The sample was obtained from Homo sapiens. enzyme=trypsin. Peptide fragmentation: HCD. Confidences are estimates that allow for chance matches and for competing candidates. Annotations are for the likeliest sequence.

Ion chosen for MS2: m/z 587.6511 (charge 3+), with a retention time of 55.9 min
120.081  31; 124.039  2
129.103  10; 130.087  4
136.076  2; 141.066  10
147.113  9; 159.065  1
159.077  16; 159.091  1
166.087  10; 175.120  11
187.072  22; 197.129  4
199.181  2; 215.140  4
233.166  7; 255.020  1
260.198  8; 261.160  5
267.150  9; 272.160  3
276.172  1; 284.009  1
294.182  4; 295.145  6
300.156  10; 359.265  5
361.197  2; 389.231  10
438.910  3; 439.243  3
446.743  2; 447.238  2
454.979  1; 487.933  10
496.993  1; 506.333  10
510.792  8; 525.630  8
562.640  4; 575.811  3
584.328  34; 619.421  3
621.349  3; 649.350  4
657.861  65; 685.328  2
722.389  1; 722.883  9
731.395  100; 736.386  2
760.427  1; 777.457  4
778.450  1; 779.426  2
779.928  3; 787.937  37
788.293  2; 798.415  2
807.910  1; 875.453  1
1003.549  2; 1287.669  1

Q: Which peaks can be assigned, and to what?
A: immonium F 120.081; a2 159.077; immonium W 159.091; y1 175.120; b2 187.072; int. IF-CO 233.166; int. IF 261.160; int. FF-CO 267.150; a3 272.160; int. FK 276.172; int. FF 295.145; b3 300.156; y2 361.197; y5^2 389.231; y6^2 446.743; int. FIW 447.238; y10^3 487.933; y7^2 510.792; y11^3 525.630; y8-NH3^2 575.811; y8^2 584.328; y4 621.349; y9-NH3^2 649.350; y9^2 657.861; y10-H2O^2 722.389; y10-NH3^2 722.883; y10^2 731.395; y5-NH3 760.427; y5 777.457; y11-NH3^2 779.426; y11-NH3^2 M+1 779.928; y11^2 787.937; y6-NH3 875.453; y7-NH3 1003.549; b10 1287.669

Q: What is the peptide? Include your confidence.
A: GEIFFFKDRFIWR
Estimated confidence: firm, 99%